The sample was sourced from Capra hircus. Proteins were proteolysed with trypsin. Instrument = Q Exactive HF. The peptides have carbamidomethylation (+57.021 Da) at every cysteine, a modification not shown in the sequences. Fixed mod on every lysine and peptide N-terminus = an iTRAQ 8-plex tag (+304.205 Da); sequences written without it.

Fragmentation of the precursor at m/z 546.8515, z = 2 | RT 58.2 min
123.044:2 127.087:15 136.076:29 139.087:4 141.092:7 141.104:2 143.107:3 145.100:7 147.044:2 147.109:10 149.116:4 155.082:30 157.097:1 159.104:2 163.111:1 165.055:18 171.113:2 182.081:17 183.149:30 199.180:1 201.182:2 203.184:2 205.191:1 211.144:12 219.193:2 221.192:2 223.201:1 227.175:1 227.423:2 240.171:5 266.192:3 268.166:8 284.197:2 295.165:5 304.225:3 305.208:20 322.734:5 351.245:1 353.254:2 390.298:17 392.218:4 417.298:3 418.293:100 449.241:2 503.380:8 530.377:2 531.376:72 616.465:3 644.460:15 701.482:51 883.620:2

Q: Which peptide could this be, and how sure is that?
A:
#1 IILGPLY	almost certain

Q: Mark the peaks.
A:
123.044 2 ?
127.087 15 internal GP-CO
136.076 29 immonium Y
139.087 4 ?
141.092 7 ?
141.104 2 ?
143.107 3 ?
145.100 7 ?
147.044 2 ?
147.109 10 ?
149.116 4 ?
155.082 30 internal GP
157.097 1 ?
159.104 2 ?
163.111 1 ?
165.055 18 ?
171.113 2 internal LG
182.081 17 y1
183.149 30 internal PL-CO
199.180 1 internal IL-CO
201.182 2 ?
203.184 2 ?
205.191 1 ?
211.144 12 internal PL
219.193 2 ?
221.192 2 ?
223.201 1 ?
227.175 1 internal IL
227.423 2 ?
240.171 5 ?
266.192 3 ?
268.166 8 internal LGP
284.197 2 internal ILG
295.165 5 y2
304.225 3 ?
305.208 20 ?
322.734 5 ?
351.245 1 ?
353.254 2 ?
390.298 17 a1
392.218 4 y3
417.298 3 ?
418.293 100 b1
449.241 2 y4
503.380 8 a2
530.377 2 ?
531.376 72 b2
616.465 3 a3
644.460 15 b3
701.482 51 b4
883.620 2 ?

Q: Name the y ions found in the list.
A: y1, y2, y3 and y4.